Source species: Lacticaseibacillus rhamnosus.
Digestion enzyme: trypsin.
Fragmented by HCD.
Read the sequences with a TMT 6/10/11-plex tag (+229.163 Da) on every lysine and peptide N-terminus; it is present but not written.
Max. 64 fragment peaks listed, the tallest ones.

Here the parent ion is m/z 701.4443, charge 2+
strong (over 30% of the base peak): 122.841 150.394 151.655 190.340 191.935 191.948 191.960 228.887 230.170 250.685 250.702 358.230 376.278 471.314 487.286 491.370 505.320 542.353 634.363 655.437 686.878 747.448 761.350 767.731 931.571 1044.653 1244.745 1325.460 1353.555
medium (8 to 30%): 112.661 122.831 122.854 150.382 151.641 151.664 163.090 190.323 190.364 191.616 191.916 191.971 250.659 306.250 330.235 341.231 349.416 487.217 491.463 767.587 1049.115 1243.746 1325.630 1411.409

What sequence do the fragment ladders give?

Precursor record: m/z 701.4443 | charge 2+ | neutral mass 1400.874 Da.

Series: y; read from: C-terminus; start: water plus a proton (19.018):
y1 376.278: +357.260 = K(+229.16)
y2 505.320: +129.042 = E
y3 634.363: +129.043 = E
y4 747.448: +113.085 = L/I
y6 931.571: +184.123 = perhaps A + L/I (order unknown)
y7 1044.653: +113.082 = L/I
MH+ minus the last y ion: 357.23 = Q with the terminal +229.16

b ladder, read from the N-terminal end, beginning with a proton (1.007):
b1 358.230: +357.223 = Q with the terminal +229.16
b2 471.314: +113.084 = L/I
b3 542.353: +71.039 = A
b4 655.437: +113.084 = L/I

Matched to QLAILEEK, 1400.864 Da calc. Telling L from I takes more than these masses.

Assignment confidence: high, 99%
Interpreted peaks: [(230.170, "whole tag"), (330.235, "a1"), (358.230, "b1"), (376.278, "y1"), (471.314, "b2"), (505.320, "y2"), (542.353, "b3"), (634.363, "y3"), (655.437, "b4"), (747.448, "y4"), (931.571, "y6"), (1044.653, "y7")]